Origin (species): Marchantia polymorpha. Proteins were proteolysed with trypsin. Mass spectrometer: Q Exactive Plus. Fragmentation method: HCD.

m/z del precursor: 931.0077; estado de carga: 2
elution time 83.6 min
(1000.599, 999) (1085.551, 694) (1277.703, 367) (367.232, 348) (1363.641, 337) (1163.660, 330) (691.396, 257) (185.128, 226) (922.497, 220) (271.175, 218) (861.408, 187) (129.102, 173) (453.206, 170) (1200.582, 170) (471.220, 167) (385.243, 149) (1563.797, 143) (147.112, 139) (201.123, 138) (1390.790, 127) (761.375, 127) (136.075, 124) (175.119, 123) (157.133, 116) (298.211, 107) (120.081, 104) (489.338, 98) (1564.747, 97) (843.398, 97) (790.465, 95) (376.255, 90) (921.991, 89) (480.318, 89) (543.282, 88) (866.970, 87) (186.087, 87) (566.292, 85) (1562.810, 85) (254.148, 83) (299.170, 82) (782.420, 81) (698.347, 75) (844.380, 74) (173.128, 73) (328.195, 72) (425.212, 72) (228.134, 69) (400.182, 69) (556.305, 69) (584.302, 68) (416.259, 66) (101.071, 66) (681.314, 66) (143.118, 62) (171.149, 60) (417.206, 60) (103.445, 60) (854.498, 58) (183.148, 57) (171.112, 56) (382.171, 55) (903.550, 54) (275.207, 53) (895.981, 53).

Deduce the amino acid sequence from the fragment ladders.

Taking the precursor at m/z 931.0077 with its charge of 2+, we get a neutral mass of 1860.001 Da.

y series, reading in from the C-terminus, initial value water plus a proton (19.018):
y1 147.112: +128.094 = K
y2 275.207: +128.095 = K
y3 376.255: +101.048 = T
y4 489.338: +113.083 = L/I
y6 691.396: +202.058 = a gap that fits A + M, or D + S (order open)
y7 790.465: +99.069 = V
y8 903.550: +113.085 = L/I
y9 1000.599: +97.049 = P
y10 1163.660: +163.061 = Y
y11 1277.703: +114.043 = N
y12 1390.790: +113.087 = L/I
Step from the last y ion to MH+: 470.22 = a gap, not read here

b series read N-terminus first; origin at a proton (1.007):
b? 186.087: +185.080 = a gap that fits A + N, or G + Q (order open)
b? 299.170: +113.083 = L/I
b? 471.220: +172.050 = a gap that fits D + G (order open)
b? 584.302: +113.082 = L/I
b? 698.347: +114.045 = N
b? 861.408: +163.061 = Y

Reading, N- to C-terminus: [gap 185.080]L[gap 172.050]LNYPLV[gap 202.058]LTKK (unresolved stretches are given as masses). L stands for leucine or isoleucine, which have the same mass.

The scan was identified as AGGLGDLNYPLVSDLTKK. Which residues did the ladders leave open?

AGG accounts for the 185.080 gap (calc. 185.080).
GD accounts for the 172.050 gap (calc. 172.048).
SD accounts for the 202.058 gap (calc. 202.059).
The whole peptide comes to 1859.999 Da, against 1860.001 measured.

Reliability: 99%
Peaks accounted for:
- 101.071: a2
- 129.102: y1-H2O
- 136.075: imm. Y
- 143.118: int GL-CO
- 147.112: y1
- 171.112: int GL
- 186.087: b3
- 228.134: int LN
- 271.175: a4
- 275.207: y2
- 299.170: b4
- 376.255: y3
- 400.182: int GDLN
- 453.206: b6-H2O
- 471.220: b6
- 489.338: y4
- 556.305: a7
- 566.292: b7-H2O
- 584.302: b7
- 681.314: b8-NH3
- 691.396: y6
- 698.347: b8
- 790.465: y7
- 843.398: b9-H2O
- 844.380: b9-NH3
- 861.408: b9
- 866.970: y16^2
- 903.550: y8
- 921.991: parent-H2O^2
- 922.497: parent-NH3^2
- 1000.599: y9
- 1163.660: y10
- 1277.703: y11
- 1390.790: y12